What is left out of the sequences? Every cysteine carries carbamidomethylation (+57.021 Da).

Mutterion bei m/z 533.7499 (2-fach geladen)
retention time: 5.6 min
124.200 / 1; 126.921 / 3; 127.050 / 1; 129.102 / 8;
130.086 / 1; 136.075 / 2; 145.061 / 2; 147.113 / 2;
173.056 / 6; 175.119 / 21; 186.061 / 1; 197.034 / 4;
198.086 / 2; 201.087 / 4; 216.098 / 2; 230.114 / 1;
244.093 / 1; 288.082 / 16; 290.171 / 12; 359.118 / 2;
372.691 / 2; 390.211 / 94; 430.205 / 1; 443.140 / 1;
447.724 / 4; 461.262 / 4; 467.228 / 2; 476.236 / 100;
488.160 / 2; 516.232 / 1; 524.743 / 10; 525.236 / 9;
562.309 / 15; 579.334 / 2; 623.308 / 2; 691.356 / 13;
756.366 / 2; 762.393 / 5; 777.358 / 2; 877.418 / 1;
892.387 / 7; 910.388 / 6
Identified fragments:
- a(2), 145.06
- b(2), 173.06
- y(1), 175.12
- int AE, 201.09
- int GDA, 244.09
- b(3), 288.08
- y(4)++, 290.17
- b(4), 359.12
- y(6)++, 390.21
- y(7)++, 447.72
- y(3)-NH3, 461.26
- y(8)-H2O++, 467.23
- y(8)++, 476.24
- b(5), 488.16
- precursor-H2O++, 524.74
- precursor-NH3++, 525.24
- y(4)-NH3, 562.31
- y(4), 579.33
- y(5)-NH3, 691.36
- y(6)-NH3, 762.39
- y(7)-NH3, 877.42
- b(8), 892.39
Peptide call: DGDAETFRR - 0.99
Formula: C43H67N15O17
Theoretical neutral mass: 1065.4839 Da
Matched intensity: 88%
Cleavages seen: 6 of 8
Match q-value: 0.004
Neutral mass: 1065.485 Da

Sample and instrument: Cleavage enzyme: trypsin. For these spectra the fragmentation method was HCD.